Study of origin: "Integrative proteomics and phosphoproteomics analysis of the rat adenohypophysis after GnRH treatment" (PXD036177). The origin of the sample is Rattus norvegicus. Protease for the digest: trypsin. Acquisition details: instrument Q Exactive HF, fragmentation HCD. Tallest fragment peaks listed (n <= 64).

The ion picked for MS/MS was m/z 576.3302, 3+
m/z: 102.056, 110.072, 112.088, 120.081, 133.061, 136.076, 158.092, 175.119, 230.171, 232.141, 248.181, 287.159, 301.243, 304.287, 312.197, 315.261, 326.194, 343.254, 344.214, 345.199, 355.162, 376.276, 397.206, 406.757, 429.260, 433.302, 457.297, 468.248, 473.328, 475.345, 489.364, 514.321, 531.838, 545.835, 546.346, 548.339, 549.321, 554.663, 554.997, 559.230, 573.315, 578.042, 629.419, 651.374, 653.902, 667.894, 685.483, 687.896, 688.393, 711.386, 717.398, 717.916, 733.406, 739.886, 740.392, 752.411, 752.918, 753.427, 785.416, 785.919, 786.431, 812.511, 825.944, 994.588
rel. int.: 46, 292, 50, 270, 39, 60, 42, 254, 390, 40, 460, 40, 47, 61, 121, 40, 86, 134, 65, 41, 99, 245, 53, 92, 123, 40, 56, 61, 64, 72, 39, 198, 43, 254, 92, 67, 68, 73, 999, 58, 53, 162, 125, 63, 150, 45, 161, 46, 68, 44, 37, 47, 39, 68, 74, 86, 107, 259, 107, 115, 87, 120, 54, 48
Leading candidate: (+229.16)-NIFEK(+229.16)PFM(+15.99)AR - strong
Modifications: a TMT 6/10/11-plex tag on the N-terminus, a TMT 6/10/11-plex tag on K5 and oxidation on M8; Mass error: +2.6 ppm; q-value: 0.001; Protein: Lactadherin (Mfge8, P70490); Residues: 396-405; Neutral mass: 1725.969 Da; Order not shown by the fragments: F3-E4, P6-F7, M8-A9
Peaks accounted for:
175.12 y1
344.21 b1
457.30 b2
733.41 b4
545.84 b5^2
667.89 b7^2
158.09 y1-NH3
573.32 y5-CH4SO
555.00 parent-CH4SO^3
102.06 immonium E
112.09 immonium R-NH3
120.08 immonium F
230.17 tag ion